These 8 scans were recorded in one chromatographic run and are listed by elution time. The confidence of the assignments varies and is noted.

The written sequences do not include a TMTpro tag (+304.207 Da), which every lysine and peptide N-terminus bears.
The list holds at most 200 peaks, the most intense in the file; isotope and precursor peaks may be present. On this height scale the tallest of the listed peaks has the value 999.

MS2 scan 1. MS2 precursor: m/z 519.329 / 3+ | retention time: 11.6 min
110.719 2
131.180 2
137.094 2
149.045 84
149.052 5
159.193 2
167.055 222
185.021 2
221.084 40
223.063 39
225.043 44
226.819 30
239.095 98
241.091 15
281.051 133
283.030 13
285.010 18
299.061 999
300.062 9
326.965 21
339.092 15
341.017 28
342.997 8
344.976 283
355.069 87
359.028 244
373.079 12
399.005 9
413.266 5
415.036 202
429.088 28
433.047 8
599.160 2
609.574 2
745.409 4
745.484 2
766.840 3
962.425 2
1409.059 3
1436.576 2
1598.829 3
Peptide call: no confident match

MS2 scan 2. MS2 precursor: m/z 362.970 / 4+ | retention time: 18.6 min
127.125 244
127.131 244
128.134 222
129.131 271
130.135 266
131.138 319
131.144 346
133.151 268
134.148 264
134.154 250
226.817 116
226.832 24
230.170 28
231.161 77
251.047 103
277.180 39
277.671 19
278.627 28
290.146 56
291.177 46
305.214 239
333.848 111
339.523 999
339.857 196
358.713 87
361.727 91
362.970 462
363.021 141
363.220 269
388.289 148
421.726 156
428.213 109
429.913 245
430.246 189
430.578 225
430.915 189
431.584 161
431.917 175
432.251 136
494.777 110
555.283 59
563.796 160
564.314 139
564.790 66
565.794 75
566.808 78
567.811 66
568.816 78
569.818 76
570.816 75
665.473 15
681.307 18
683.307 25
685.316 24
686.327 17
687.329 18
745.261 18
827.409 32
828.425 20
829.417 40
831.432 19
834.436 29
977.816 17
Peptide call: none found

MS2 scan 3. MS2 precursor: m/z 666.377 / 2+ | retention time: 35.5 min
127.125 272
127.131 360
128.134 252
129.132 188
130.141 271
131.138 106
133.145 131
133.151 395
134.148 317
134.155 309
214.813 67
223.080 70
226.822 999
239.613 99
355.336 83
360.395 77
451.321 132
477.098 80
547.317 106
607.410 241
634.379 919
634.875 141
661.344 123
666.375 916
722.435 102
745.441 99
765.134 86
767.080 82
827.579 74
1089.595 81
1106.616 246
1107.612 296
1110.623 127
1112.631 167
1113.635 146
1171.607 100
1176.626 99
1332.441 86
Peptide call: no reliable match

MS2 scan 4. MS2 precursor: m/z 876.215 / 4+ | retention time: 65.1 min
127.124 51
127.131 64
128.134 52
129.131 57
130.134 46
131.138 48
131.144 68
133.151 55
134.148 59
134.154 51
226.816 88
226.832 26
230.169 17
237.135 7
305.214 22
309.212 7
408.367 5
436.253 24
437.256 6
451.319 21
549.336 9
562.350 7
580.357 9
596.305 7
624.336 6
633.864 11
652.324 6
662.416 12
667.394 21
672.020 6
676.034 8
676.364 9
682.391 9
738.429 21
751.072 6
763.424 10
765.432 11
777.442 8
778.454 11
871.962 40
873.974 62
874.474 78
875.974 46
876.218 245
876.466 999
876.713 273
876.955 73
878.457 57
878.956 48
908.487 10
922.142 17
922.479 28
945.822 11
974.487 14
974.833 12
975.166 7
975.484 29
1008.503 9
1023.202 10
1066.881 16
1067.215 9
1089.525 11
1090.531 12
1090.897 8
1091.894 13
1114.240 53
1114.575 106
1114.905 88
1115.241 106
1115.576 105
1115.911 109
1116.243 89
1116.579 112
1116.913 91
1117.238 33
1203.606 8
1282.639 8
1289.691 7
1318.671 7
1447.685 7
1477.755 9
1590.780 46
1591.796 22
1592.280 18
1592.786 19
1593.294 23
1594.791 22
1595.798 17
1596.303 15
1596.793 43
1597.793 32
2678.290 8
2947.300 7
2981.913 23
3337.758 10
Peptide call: MSEQDLAEKDLRPQWQAEASEK
Estimated probability: 90%
Elemental formula: C133[13C]21H248N34[15N]6O49S
Theoretical neutral mass: 3500.8391 Da
Order not fixed by the main ion series: S2-E3, Q4-L6, A7-E8, K9-D10, L11-R12, P13-E18
Fragment annotation:
127.124 reporter
127.131 reporter
128.134 reporter
129.131 reporter
130.134 reporter
131.138 reporter
131.144 reporter
133.151 reporter
134.148 reporter
134.154 reporter
305.214 intact tag
436.253 b1
437.256 b1 isotope
451.319 y1
562.350 y2-H2O
580.357 y2
624.336 a3
652.324 b3
667.394 y3
738.429 y4
765.432 y14^3+
871.962 prec-NH3^4+
873.974 y12^2+
874.474 y12^2+ isotope
876.218 prec^4+
878.457 b10^2+
878.956 b10^2+ isotope
922.142 b18^3+
922.479 b18^3+ isotope
945.822 b19^3+
974.833 b20^3+
975.166 b20^3+ isotope
1008.503 b6
1477.755 y10

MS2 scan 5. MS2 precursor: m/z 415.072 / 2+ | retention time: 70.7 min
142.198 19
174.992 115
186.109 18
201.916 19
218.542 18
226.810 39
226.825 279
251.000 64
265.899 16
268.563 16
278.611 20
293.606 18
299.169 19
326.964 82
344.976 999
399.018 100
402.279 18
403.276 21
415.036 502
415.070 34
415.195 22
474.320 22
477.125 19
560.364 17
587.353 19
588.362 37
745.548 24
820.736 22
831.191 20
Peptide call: no reliable match

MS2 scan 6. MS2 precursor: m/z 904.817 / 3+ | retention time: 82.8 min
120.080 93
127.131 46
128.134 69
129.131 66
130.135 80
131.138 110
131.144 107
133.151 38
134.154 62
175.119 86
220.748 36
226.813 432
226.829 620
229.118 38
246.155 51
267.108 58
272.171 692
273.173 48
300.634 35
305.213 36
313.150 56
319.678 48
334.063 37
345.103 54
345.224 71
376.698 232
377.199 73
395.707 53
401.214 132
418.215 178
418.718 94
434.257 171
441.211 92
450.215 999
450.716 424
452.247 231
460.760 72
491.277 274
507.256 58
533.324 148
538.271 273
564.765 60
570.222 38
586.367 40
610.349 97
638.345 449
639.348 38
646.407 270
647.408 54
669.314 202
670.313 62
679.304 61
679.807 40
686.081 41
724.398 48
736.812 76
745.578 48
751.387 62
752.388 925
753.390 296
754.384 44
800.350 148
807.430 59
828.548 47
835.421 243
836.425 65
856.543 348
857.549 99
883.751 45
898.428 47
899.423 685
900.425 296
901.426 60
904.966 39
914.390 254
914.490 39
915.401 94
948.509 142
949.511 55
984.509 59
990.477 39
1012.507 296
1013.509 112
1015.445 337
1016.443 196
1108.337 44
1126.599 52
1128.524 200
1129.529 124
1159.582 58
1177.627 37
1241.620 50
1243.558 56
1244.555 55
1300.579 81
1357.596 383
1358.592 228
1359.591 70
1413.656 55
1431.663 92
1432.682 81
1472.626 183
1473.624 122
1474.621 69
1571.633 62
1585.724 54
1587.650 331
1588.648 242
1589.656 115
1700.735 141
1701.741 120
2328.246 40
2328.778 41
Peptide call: VEIPLPGTGLGSEEDEQAQLVAR
Estimated probability: 90%
Elemental formula: C111[13C]7H195N29[15N]2O41
Theoretical neutral mass: 2711.4302 Da
Order not fixed by the main ion series: V1-E2, P4-L5, P6-L10, G11-A18, Q19-L20
Fragment annotation:
127.131 reporter
128.134 reporter
129.131 reporter
130.135 reporter
131.138 reporter
131.144 reporter
133.151 reporter
134.154 reporter
175.119 y1
246.155 y2
305.213 intact tag
345.224 y3
533.324 b2
586.367 y5
646.407 b3
647.408 b3 isotope
828.548 a5
856.543 b5
857.549 b5 isotope
1012.507 y9-NH3
1013.509 y9-NH3 isotope
1413.656 y13-H2O
1431.663 y13
Probable second peptide in the scan: EGFNM[Oxidation]ILDDGGDLTNMMHEPR [z=3] - y2 272.171, y3 401.214, b2 491.277, y4 538.271, b3 638.345, y5 669.314, b4 752.388, y6 800.350, b5 899.423, y7 914.390, y8 1015.445, y9 1128.524, y10 1243.558, y11 1300.579, y12 1357.596, y13 1472.626, y14 1587.650, y15 1700.735

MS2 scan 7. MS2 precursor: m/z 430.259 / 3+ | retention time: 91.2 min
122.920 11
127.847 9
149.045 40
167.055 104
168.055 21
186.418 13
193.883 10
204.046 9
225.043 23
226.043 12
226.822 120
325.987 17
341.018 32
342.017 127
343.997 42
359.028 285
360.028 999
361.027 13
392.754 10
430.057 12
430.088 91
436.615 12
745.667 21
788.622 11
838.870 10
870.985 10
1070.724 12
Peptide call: unknown

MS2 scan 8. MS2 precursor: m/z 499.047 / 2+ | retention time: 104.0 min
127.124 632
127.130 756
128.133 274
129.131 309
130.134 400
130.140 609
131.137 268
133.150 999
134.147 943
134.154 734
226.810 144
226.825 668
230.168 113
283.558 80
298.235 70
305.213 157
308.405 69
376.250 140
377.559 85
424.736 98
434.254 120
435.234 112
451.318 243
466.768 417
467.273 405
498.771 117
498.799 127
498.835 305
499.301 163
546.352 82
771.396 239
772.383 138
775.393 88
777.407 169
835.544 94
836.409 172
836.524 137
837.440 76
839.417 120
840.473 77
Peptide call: no confident match

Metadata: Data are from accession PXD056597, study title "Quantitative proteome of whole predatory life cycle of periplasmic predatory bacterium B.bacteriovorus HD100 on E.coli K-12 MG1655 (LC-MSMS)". Sample from Bdellovibrio bacteriovorus HD100. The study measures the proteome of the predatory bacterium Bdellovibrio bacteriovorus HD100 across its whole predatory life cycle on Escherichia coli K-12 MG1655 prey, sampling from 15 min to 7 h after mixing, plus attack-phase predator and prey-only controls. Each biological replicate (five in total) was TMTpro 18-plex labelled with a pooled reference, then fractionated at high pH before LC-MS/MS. Sample conditions: strain: HD100 and K-12 MG1655; material: cell pellet; genotype: wild type; medium: Ca/HEPES buffer. Proteolysis: trypsin. The instrument in this experiment was Orbitrap Fusion Lumos.